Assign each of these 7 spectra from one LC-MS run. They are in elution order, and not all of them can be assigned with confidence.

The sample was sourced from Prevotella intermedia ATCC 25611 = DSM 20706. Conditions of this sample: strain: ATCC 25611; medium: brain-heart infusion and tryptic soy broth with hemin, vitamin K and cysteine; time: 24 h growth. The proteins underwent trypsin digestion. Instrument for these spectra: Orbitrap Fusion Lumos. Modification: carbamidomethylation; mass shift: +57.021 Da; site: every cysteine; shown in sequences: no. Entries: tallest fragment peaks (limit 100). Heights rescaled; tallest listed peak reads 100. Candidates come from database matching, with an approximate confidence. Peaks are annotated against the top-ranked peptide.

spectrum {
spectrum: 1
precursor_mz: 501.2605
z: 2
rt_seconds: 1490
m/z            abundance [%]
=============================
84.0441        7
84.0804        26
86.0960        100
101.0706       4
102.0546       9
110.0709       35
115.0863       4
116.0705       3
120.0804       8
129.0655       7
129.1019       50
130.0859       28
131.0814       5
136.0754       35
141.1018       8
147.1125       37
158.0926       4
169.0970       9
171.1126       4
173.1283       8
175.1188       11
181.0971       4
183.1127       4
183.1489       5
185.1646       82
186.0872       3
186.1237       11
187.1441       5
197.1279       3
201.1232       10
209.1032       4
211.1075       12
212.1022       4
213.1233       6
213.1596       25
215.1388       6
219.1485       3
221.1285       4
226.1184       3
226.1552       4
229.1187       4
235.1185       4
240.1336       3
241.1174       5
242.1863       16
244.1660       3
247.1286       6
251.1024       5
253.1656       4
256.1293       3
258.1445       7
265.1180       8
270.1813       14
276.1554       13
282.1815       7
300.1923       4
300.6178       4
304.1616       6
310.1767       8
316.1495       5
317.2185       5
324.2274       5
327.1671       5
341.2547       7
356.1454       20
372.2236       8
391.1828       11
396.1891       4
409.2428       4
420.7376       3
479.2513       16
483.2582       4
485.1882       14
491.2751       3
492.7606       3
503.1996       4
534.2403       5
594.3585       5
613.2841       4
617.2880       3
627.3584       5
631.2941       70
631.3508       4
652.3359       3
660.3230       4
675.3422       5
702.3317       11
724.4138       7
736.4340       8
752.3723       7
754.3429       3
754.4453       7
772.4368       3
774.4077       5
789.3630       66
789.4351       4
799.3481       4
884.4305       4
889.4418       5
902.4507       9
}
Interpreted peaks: [(147.1125, "y1"), (276.1554, "y2"), (391.1828, "y3"), (534.2403, "y4"), (631.2941, "y5"), (316.1495, "y5^2+"), (702.3317, "y6"), (789.3630, "y7"), (902.4507, "y8"), (213.1596, "b2"), (300.1923, "b3"), (129.1019, "y1-18"), (130.0859, "y1-17"), (258.1445, "y2-18"), (613.2841, "y5-18"), (884.4305, "y8-18"), (282.1815, "b3-18"), (185.1646, "a2"), (141.1018, "int(AP-28)"), (169.0970, "int(AP)"), (173.1283, "int(LS-28)"), (183.1127, "int(LS-18)"), (201.1232, "int(LS)"), (213.1233, "int(PE(+14.02)-28)"), (241.1174, "int(PE(+14.02))"), (256.1293, "int(SAP)"), (356.1454, "int(PE(+14.02)D)"), (485.1882, "int(PE(+14.02)DE)"), (84.0441, "Imm-E-18"), (84.0804, "Imm-K-17"), (86.0960, "Imm-L/I"), (102.0546, "Imm-E")]
Shortlist:
* VLSAPE(+14.02)DEK - 90%
Chemical formula: C43H72N10O17
Matched intensity: 61%
Bonds covered: 8 of 8
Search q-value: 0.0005
Protein match: Serine hydroxymethyltransferase (glyA, A0A2G8I1R4)
Precursor neutral mass: 1000.506 Da

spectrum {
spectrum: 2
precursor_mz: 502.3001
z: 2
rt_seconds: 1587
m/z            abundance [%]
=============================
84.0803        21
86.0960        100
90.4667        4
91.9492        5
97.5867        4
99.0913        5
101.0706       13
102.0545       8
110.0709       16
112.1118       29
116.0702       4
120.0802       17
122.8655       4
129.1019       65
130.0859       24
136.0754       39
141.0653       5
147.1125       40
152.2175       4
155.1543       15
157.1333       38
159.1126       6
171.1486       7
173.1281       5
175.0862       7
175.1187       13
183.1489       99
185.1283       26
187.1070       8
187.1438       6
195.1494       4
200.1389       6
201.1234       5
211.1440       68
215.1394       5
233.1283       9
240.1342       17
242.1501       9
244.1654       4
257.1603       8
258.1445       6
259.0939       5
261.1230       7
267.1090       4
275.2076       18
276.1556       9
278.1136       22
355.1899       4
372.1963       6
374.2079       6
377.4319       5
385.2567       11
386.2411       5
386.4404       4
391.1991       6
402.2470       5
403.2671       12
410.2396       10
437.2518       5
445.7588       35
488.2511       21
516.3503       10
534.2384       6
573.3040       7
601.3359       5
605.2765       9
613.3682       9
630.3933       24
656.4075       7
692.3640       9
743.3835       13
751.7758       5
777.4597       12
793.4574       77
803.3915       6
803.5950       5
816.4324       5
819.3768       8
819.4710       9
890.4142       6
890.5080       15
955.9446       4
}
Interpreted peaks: none
Shortlist: no confident match
Precursor neutral mass: 1002.586 Da

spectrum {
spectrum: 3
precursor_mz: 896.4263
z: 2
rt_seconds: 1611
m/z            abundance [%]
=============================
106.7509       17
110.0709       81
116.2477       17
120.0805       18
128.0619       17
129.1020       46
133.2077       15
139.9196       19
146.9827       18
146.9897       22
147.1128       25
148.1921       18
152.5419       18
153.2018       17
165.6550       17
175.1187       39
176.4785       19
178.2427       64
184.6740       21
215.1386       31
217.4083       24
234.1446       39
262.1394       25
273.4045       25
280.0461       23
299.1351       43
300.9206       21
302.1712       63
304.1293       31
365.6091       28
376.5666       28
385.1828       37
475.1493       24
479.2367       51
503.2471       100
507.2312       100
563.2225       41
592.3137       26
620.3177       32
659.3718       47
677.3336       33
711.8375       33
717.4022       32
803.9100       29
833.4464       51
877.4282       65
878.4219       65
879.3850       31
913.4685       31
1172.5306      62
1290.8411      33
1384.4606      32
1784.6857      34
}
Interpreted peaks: [(147.1128, "y1"), (262.1394, "y2"), (503.2471, "y5"), (879.3850, "y8"), (1172.5306, "y11"), (711.8375, "y13^2+"), (299.1351, "b3"), (507.2312, "b5"), (620.3177, "b6"), (677.3336, "b7"), (913.4685, "b9"), (129.1020, "y1-18"), (479.2367, "a5"), (110.0709, "Imm-H"), (120.0805, "Imm-F")]
Shortlist:
* (+26.02)-TGNAHLGHVFNDGPSDK - 85%
Matched intensity: 38%
Bonds covered: 9 of 16
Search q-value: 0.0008
Precursor neutral mass: 1790.838 Da

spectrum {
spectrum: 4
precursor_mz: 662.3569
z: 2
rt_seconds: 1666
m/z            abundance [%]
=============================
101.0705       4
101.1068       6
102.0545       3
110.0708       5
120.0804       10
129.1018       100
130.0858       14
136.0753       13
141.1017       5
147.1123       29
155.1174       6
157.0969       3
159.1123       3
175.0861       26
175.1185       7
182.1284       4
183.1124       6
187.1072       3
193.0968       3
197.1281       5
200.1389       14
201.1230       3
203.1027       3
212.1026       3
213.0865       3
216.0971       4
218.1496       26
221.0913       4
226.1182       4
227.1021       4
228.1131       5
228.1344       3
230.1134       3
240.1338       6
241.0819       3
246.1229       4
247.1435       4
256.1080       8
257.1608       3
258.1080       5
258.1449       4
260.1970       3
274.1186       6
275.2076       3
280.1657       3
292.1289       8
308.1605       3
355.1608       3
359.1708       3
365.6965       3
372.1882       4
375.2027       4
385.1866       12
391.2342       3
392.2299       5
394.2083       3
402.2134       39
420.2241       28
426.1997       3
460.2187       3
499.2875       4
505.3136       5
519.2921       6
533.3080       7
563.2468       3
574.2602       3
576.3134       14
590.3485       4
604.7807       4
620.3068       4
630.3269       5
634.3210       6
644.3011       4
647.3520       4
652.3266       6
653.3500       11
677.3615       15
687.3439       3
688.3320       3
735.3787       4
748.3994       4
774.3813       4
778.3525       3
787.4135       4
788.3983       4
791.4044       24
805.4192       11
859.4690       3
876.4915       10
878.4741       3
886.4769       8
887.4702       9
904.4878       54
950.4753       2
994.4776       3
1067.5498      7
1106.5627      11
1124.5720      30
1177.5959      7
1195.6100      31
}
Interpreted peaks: [(147.1123, "y1"), (218.1496, "y2"), (519.2921, "y4"), (576.3134, "y5"), (677.3615, "y6"), (791.4044, "y7"), (1067.5498, "y9"), (1124.5720, "y10"), (1195.6100, "y11"), (200.1389, "b2"), (257.1608, "b3"), (420.2241, "b4"), (533.3080, "b5"), (647.3520, "b6"), (748.3994, "b7"), (805.4192, "b8"), (904.4878, "b9"), (1106.5627, "b10"), (1177.5959, "b11"), (129.1018, "y1-18"), (130.0858, "y1-17"), (201.1230, "y2-17"), (774.3813, "y7-17"), (182.1284, "b2-18"), (183.1124, "b2-17"), (240.1338, "b3-17"), (402.2134, "b4-18"), (630.3269, "b6-17"), (365.6965, "b7-18^2+"), (787.4135, "b8-18"), (788.3983, "b8-17"), (394.2083, "b8-18^2+"), (886.4769, "b9-18"), (101.1068, "a1"), (392.2299, "a4"), (505.3136, "a5"), (876.4915, "a9"), (653.3500, "parent-18^2+"), (157.0969, "int(GV)"), (193.0968, "int(GY-28)"), (216.0971, "int(NT)"), (221.0913, "int(GY)"), (228.1344, "int(LN)"), (246.1229, "int(W(+15.99)A-28)"), (258.1449, "int(TGV)"), (274.1186, "int(W(+15.99)A)"), (292.1289, "int(AGY)"), (359.1708, "int(GVW(+15.99))"), (372.1882, "int(NTGV)"), (460.2187, "int(TGVW(+15.99))"), (136.0753, "Imm-Y")]
Shortlist:
* KAGYLNTGVW(+15.99)AK - 75%
Precursor neutral mass: 1322.699 Da

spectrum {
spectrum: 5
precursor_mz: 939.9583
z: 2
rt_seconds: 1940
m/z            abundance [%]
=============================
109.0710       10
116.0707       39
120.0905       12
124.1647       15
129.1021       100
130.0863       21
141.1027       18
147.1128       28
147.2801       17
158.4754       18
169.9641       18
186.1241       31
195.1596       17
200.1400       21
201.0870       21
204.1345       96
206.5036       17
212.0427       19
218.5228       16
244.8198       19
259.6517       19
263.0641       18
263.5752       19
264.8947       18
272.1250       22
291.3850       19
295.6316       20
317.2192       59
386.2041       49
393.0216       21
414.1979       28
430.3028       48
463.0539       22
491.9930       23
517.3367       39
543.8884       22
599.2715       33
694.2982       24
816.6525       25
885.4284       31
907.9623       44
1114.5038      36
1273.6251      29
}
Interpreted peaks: none
Shortlist: no peptide assigned
Precursor neutral mass: 1877.902 Da

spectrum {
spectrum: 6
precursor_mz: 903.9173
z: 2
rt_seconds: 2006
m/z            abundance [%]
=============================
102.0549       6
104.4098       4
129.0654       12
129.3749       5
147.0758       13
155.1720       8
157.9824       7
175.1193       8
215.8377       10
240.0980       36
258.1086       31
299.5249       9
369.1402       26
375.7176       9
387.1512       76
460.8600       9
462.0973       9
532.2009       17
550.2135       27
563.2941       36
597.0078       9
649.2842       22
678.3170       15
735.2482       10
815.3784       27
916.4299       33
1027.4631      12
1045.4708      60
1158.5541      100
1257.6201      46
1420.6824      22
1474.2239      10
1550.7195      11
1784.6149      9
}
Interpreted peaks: [(175.1193, "y1"), (563.2941, "y4"), (678.3170, "y5"), (815.3784, "y6"), (916.4299, "y7"), (1045.4708, "y8"), (1158.5541, "y9"), (1257.6201, "y10"), (1420.6824, "y11"), (258.1086, "b2"), (387.1512, "b3"), (550.2135, "b4"), (649.2842, "b5"), (1027.4631, "y8-18"), (240.0980, "b2-18"), (369.1402, "b3-18"), (532.2009, "b4-18"), (102.0549, "a1")]
Shortlist:
* (+42.01)-SQEYVIETHDQYPR - 90%
Chemical formula: C79H115N21O28
Matched intensity: 81%
Bonds covered: 10 of 13
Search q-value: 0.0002
Precursor neutral mass: 1805.820 Da

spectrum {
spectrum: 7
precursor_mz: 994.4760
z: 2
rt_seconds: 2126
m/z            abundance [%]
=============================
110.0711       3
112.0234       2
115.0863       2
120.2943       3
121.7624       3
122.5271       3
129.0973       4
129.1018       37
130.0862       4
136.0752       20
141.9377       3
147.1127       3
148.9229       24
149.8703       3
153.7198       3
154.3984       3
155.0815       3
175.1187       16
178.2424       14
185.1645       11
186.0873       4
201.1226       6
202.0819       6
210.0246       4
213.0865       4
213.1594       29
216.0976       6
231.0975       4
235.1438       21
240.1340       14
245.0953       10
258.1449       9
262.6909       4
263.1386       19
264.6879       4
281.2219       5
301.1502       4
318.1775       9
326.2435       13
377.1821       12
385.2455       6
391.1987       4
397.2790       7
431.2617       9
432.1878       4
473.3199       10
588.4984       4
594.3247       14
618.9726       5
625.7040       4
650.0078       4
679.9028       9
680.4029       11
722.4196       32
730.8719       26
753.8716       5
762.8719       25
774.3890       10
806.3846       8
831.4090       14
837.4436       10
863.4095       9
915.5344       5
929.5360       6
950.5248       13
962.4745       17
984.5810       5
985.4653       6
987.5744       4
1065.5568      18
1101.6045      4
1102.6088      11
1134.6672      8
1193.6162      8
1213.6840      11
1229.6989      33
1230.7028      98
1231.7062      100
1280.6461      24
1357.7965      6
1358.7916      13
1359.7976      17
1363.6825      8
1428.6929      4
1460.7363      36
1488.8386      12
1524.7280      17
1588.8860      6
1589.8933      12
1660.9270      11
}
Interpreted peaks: [(175.1187, "y1"), (318.1775, "y2"), (431.2617, "y3"), (594.3247, "y4"), (722.4196, "y5"), (837.4436, "y6"), (950.5248, "y7"), (1065.5568, "y8"), (1193.6162, "y9"), (1280.6461, "y10"), (1524.7280, "y12"), (762.8719, "y12^2+"), (806.3846, "y13^2+"), (863.4095, "y14^2+"), (263.1386, "b2"), (377.1821, "b3"), (301.1502, "y2-17"), (1363.6825, "y11-64"), (1460.7363, "y12-64"), (730.8719, "y12-64^2+"), (753.8716, "y12-18^2+"), (774.3890, "y13-64^2+"), (831.4090, "y14-64^2+"), (235.1438, "a2"), (962.4745, "parent-64^2+"), (985.4653, "parent-18^2+"), (136.0752, "Imm-Y")]
Shortlist:
* YVNSPM(+15.99)SQDIDKYIE(+14.02)R - 85%
Chemical formula: C86H134N22O30S
Matched intensity: 37%
Bonds covered: 13 of 15
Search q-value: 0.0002
Precursor neutral mass: 1986.937 Da